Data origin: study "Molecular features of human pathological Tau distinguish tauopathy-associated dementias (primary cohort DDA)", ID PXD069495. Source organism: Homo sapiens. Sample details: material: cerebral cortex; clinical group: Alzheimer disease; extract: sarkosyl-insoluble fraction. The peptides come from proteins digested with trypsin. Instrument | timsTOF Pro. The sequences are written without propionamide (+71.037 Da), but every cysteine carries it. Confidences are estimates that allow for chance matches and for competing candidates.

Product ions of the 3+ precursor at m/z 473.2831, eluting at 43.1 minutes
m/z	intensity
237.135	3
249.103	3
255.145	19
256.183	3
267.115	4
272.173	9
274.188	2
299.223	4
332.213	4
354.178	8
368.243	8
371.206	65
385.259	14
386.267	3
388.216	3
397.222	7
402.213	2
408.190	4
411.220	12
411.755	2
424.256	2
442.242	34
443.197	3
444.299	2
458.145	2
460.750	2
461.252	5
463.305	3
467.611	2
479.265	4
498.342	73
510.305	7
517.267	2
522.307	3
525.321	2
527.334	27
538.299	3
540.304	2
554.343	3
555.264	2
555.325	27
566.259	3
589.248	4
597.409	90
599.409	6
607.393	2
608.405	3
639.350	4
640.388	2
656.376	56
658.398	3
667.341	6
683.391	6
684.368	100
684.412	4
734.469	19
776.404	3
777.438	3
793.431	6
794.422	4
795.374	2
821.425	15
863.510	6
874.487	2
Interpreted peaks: 272.173 (y2) | 385.259 (y3) | 498.342 (y4) | 597.409 (y5) | 734.469 (y6) | 863.510 (y7) | 371.206 (b3) | 442.242 (b4) | 555.325 (b5) | 684.368 (b6) | 821.425 (b7) | 411.220 (b7(2+)) | 460.750 (b8(2+)) | 255.145 (y2-NH3) | 354.178 (b3-NH3) | 538.299 (b5-NH3) | 667.341 (b6-NH3) | 402.213 (b7-H2O(2+)) | 527.334 (a5) | 656.376 (a6) | 793.431 (a7) | 467.611 (prec-NH3(3+)) | 237.135 (internal HV) | 463.305 (internal HVII) | 479.265 (internal IEHV)
First choice: RVN[Deamidated]AIEHVIIPR
Confidence: very strong, 98%
Calculated monoisotopic mass: 1416.8201 Da
Protein: V-type proton ATPase subunit D (ATP6V1D, Q9Y5K8)
Position in protein: 168-179
Stretches of unproven order: R1-N3, P11-R12